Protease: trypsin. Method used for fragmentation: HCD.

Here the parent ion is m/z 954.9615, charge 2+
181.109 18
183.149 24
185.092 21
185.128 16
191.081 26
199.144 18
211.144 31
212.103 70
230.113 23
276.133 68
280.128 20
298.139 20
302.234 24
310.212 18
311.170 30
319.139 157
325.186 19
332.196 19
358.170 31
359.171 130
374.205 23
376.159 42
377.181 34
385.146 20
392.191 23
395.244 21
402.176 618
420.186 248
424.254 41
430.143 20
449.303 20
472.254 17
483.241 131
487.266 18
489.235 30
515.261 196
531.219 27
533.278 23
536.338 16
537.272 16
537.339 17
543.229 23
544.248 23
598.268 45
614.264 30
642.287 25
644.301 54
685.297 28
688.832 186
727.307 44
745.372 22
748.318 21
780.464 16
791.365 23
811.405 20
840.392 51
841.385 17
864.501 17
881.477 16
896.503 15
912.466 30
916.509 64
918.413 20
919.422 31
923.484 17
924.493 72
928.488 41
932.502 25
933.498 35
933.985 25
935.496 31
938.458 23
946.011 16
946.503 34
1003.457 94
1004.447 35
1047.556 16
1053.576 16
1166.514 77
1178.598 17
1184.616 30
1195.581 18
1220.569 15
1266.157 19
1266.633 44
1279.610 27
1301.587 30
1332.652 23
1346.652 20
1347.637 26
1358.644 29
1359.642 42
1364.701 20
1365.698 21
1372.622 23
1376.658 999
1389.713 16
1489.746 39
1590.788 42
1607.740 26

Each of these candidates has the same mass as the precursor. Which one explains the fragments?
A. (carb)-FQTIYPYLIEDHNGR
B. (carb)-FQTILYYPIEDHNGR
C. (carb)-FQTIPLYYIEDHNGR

C ((carb)-FQTIPLYYIEDHNGR). b and y ions matched to peaks: 13 for A, 13 for B and 15 for C.

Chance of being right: 99%
Assignments:
| m/z | ion |
|---|---|
| 1376.658 | y11 |
| 402.176 | b3-H2O |
| 420.186 | b3 |
| 515.261 | b4-H2O |
| 688.832 | y11++ |
| 319.139 | b2 |
| 483.241 | y4 |
| 1003.457 | y8 |
| 1166.514 | y9 |
| 212.103 | QT-H2O internal |
| 840.392 | y7 |
| 598.268 | y5 |
| 727.307 | y6 |
| 1590.788 | y13 |
| 1359.642 | y11-NH3 |
| 1489.746 | y12 |
| 211.144 | IP internal |
| 1358.644 | y11-H2O |
| 1279.610 | y10 |
| 191.081 | b1 |
| 183.149 | IP-CO internal |
| 230.113 | QT internal |
| 392.191 | a3 |
| 374.205 | PLY internal |
| 745.372 | y12++ |
| 537.272 | PLYY internal |